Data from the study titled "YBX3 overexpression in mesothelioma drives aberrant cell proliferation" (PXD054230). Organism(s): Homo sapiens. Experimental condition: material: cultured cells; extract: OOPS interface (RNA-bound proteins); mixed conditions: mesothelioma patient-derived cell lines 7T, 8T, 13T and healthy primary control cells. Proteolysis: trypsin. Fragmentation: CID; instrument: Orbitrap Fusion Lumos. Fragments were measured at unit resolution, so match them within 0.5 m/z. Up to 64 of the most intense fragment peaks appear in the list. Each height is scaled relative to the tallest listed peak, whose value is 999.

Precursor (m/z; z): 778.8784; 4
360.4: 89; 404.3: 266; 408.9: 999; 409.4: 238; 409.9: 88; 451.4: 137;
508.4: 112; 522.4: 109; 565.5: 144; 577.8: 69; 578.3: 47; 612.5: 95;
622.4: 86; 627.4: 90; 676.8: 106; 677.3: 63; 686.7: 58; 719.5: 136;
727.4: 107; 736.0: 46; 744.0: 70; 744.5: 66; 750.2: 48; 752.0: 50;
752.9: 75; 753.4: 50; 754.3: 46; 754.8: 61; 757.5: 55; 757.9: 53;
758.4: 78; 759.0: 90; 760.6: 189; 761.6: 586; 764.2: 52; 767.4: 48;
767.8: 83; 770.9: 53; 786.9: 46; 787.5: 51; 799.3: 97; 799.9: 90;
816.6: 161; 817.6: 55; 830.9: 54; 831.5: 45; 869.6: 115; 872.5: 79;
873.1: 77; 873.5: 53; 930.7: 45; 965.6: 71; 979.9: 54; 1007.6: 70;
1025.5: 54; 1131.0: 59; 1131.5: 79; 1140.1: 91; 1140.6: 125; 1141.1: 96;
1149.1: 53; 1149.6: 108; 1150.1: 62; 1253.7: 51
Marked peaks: y1 +K[TMTpro] = 451.4, y2 +G = 508.4, y3 +G = 565.5, y4 +G = 622.4, y5 +P = 719.5, y5++ = 360.4, y6 +P = 816.6, y6++ = 408.9, y9++ +C[Carbamidomethyl]SC[Carbamidomethyl] = 612.5, y10++ +E = 676.8, y11++ +T = 727.4, y12++ +S = 770.9, y13++ +G = 799.3, y14++ +F = 873.1, b1 +[TMTpro]-V = 404.3, b5 = 757.5, b7 +SY = 1007.6, b9 +FV = 1253.7, b9++ = 627.4, b16++ = 1025.5, b18++ +SC[Carbamidomethyl] = 1149.1, b18-H2O++ = 1140.1, y6 isotope = 817.6
Leading candidate: [TMTpro]-VPAGQSYFVDFGSTEC[Carbamidomethyl]SC[Carbamidomethyl]PPGGGK[TMTpro]
Reliability: very strong, 99%
PTMs: a TMTpro tag on the N-terminus, carbamidomethylation on C16, carbamidomethylation on C18 and a TMTpro tag on K24
Molecular formula: C124[13C]14H208N30[15N]4O43S2
Theoretical neutral mass: 3111.4927 Da
Mass error: -2.6 ppm
Share of listed intensity explained: 47%
Cleavages seen: 17 of 23
Protein: Fibulin-2 (FBLN2, P98095)
Organism: Homo sapiens